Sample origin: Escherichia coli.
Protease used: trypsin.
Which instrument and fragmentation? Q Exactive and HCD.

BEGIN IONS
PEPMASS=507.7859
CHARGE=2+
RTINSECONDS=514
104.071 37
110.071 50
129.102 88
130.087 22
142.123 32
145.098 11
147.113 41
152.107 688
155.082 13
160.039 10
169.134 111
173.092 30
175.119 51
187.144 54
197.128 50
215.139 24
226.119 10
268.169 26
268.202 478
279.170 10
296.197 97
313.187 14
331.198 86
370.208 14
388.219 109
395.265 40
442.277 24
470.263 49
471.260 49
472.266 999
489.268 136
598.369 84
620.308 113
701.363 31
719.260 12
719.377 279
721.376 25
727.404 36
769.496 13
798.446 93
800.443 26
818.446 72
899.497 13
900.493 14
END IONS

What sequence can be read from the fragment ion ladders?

Converting the precursor at m/z 507.7859 (2+) to neutral mass gives 1013.557 Da.

y ions in order from the C-terminus, measured from water plus a proton (19.018):
y1 147.113: +128.095 = K
y3 331.198: +184.085 = maybe P + S; order not shown
y4 388.219: +57.021 = G
y5 489.268: +101.049 = T
y6 620.308: +131.040 = M
y7 719.377: +99.069 = V
y8 818.446: +99.069 = V
Intact peptide (MH+) less the final y ion: 196.12 = maybe P + V; order not shown

b-ion series, N-terminus onward, starting at 1.007 (a proton):
b ion 296.197: +295.190 = a stretch that the mass alone does not identify
b ion 395.265: +99.068 = V

Reading, N- to C-terminus: <196.12>VVMTG<184.085>K (unresolved stretches are given as masses).

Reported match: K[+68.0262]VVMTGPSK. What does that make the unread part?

196.12 Da is K[+68.0262], whose residues add up to 196.121.
184.085 Da is PS, whose residues add up to 184.085.
Its calculated mass is 1013.558 Da, and the precursor gives 1013.557.

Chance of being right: 99%
Peak identities:
ion	m/z
a_2	268.202
y_7	719.377
y_5	489.268
y_6	620.308
a_1	169.134
y_4	388.219
b_2	296.197
y_1-H2O	129.102
y_3	331.198
y_8	818.446
y_5-H2O	471.260
y_1	147.113
b_3	395.265
y_7-H2O	701.363
y_8-H2O	800.443
y_1-NH3	130.087
y_3-H2O	313.187
y_4-H2O	370.208
internal GP	155.082
b_2-NH3	279.170